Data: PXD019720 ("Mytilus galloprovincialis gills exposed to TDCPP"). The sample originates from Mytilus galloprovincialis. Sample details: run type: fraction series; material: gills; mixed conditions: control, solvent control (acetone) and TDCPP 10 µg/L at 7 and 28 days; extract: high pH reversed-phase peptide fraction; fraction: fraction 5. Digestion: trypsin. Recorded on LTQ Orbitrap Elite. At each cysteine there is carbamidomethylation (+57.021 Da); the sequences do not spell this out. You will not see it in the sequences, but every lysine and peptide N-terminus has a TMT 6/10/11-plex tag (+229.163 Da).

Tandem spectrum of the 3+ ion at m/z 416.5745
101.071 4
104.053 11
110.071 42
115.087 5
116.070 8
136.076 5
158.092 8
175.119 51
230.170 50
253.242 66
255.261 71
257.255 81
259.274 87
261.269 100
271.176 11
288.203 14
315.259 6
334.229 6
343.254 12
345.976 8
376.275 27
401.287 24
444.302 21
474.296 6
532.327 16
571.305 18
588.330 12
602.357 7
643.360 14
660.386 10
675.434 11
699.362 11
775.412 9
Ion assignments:
101.071,imm Q
104.053,imm M
158.092,y1-NH3
175.119,y1
230.170,cleaved tag
271.176,y2-NH3
288.203,y2
401.287,y3
532.327,y4
571.305,b3-NH3
588.330,b3
643.360,y5-NH3
660.386,y5
699.362,b4-NH3
775.412,y6
Peptide call: SRDQMLLR - 99%
PTMs: only the fixed ones; Theoretical neutral mass: 1246.7019 Da; Mass error: -0.2 ppm; Cleavages seen: 6 of 7; Order not shown by the fragments: S1-R2